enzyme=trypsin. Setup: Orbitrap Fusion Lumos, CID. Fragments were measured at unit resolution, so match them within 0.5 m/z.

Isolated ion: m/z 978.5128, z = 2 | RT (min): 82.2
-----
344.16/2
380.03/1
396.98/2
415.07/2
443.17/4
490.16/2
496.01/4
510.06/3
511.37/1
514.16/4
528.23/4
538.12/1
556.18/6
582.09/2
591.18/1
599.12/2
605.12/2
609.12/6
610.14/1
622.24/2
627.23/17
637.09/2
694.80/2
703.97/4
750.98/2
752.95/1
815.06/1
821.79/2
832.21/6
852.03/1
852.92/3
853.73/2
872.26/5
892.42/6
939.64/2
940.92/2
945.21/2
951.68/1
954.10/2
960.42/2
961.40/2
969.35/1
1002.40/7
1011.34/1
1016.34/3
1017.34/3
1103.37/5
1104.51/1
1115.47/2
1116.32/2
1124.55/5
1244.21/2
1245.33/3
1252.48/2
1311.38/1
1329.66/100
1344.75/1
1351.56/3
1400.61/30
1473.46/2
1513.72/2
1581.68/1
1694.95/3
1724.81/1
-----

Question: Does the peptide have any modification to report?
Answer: No reportable modification.

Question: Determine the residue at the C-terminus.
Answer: Lysine (K)

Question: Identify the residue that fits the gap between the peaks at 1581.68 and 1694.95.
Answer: The spacing of 113.27 matches leucine or isoleucine (L/I), whose residue mass is 113.08.

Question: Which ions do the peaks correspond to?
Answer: y4 (490.16); y5 +D (605.12); y6 +V (703.97); y7 +Q (832.21); y8 +I (945.21); y9 +G (1002.40); y10 +T (1103.37); y12 +PE (1329.66); y13 +A (1400.61); y14 +I (1513.72); y16^2 +TE (872.26); b4 (443.17); b5 +I (556.18); b6 +A (627.23); b11 (1124.55); b13 +QV (1351.56); b15 +DD (1581.68); b16 +I (1694.95); b6-18 (609.12); a4 (415.07); a5 (528.23); a6 (599.12); b6-18+i (610.14); y10+i (1104.51)

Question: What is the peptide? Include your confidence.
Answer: IVTEIAPETGIQVDDIDK
Match confidence: 0.99

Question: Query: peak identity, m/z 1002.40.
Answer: m/z 1002.40 represents y9, namely the last 9 residues (GIQVDDIDK), charge 1+.

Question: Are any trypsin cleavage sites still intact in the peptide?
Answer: Zero missed sites.